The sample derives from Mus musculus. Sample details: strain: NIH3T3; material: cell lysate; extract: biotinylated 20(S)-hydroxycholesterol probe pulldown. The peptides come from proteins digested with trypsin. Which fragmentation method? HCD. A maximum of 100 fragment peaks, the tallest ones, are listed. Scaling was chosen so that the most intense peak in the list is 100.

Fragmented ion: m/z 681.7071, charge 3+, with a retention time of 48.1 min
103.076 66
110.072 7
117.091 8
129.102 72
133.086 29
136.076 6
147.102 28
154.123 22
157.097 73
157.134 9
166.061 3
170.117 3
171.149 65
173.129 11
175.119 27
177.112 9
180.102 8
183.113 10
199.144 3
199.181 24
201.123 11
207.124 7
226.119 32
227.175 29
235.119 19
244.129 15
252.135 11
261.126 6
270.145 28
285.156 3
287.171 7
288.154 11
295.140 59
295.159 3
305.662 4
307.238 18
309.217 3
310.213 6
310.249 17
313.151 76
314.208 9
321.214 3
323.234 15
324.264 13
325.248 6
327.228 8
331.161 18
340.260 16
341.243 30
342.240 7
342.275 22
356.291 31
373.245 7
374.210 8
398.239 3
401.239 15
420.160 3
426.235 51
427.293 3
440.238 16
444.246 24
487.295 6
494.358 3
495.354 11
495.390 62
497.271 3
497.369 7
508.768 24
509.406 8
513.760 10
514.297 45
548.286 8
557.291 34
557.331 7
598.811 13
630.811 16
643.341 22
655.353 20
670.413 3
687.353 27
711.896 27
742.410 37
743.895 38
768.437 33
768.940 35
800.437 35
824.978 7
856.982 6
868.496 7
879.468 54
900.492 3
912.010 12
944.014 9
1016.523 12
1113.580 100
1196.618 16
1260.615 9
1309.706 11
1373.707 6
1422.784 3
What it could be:
1) [+43.0058]-LSSLIILM[+15.9949]PHHVEPLER, 90%
Modified residues: carbamylation on the N-terminus and oxidation on M8
Molecular formula: C91H151N25O26S
Precursor mass error: +0.6 ppm
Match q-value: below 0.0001
Protein: Serpin H1 (Serpinh1, P19324)
Taxon: Mus musculus
Observed mass: 2042.099 Da
Residues whose order the peaks leave open: P14-E16
Fragment ions: 110.072 imm H, 129.102 a1+, 157.097 b1+, 173.129 int(SL-CO), 175.119 y1+, 183.113 int(SL-H2O), 199.181 int(LI-CO), 201.123 int(SL), 207.124 int(PH-CO), 226.119 b2-H2O+, 227.175 int(LI), 235.119 int(PH), 244.129 b2+, 261.126 int(LM[+15.9949]), 270.145 int(SSL-H2O), 288.154 int(SSL), 313.151 b3-H2O+, 314.208 int(SLI), 331.161 b3+, 340.260 int(LII), 374.210 int(ILM[+15.9949]), 401.239 int(SSLI), 426.235 b4-H2O+, 427.293 int(SLII), 440.238 y7++, 444.246 b4+, 487.295 int(IILM[+15.9949]), 497.271 y4-NH3+, 508.768 y8++, 514.297 y4+, 548.286 y9-H2O++, 557.291 y9++, 557.331 b5+, 598.811 y10-CH4SO++, 630.811 y10++, 643.341 y5+, 655.353 y11-CH4SO++, 670.413 b6+, 687.353 y11++, 711.896 y12-CH4SO++, 742.410 y6+, 743.895 y12++, 768.437 y13-CH4SO++, 768.940 y13-CH4SO++ M+1, 800.437 y13++, 824.978 y14-CH4SO++, 856.982 y14++, 868.496 y15-CH4SO++, 879.468 y7+, 900.492 y15++, 912.010 y16-CH4SO++, 944.014 y16++, 1016.523 y8+, 1113.580 y9+, 1196.618 y10-CH4SO+, 1260.615 y10+, 1309.706 y11-CH4SO+, 1373.707 y11+, 1422.784 y12-CH4SO+